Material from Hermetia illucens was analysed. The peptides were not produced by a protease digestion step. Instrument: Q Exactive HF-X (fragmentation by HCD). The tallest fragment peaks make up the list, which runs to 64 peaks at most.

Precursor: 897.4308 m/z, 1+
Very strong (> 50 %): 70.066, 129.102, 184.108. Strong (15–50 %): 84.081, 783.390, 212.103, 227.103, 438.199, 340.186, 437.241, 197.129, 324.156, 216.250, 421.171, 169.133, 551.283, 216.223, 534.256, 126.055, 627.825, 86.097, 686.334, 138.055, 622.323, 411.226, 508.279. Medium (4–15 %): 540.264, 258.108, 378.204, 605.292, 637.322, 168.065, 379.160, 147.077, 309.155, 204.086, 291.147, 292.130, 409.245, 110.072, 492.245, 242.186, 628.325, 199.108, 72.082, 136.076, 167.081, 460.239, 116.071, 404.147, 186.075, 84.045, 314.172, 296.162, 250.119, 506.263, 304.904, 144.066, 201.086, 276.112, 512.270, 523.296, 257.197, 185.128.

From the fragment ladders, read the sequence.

The precursor sits at m/z 897.4308 with charge 1+, so the neutral mass is 896.424 Da.

The y ladder begins at 19.018 (water plus a proton) and is read from the C-terminus:
y1 147.077: +128.059 = Q
y? 460.239: +313.162 = a stretch that the mass alone does not identify
y? 686.334: +226.095 = a mass that would fit E + P
y? 783.390: +97.056 = P
Mass difference, last y ion to MH+: 114.04 = N

The b series goes from the N-terminus, and its starting value is a proton (1.007):
b2 212.103: +211.096 = a mass that would fit N + P
b3 309.155: +97.052 = P
b4 438.199: +129.044 = E
b5 551.283: +113.084 = L/I
b6 622.323: +71.040 = A
From the last b ion to the whole peptide (MH+, less water): 257.10 = a mass that would fit A + W, or E + Q

Across the two ladders, b 622.323 to the complement of y 147.077: 129.04 = E

With a calculated mass of 896.424 Da, NPPEIAEQ is the matched peptide. Caveat: nothing in these steps tells L from I.

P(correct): 99%
Ions assigned: Imm-P (70.066), Imm-E-H2O (84.045), Imm-L/I (86.097), y1 (147.077), a2 (184.108), b2 (212.103), y2-H2O (258.108), int(EIA-H2O) (296.162), b3 (309.155), int(EIA) (314.172), int(PPE) (324.156), int(PEI) (340.186), int(PEIA) (411.226), b4-NH3 (421.171), int(PPEI) (437.241), b4 (438.199), y4 (460.239), int(PPEIA) (508.279), b5-NH3 (534.256), int(PEIAE) (540.264), b5 (551.283), b6-NH3 (605.292), b6 (622.323), int(PPEIAE) (637.322), y6 (686.334), y7 (783.390)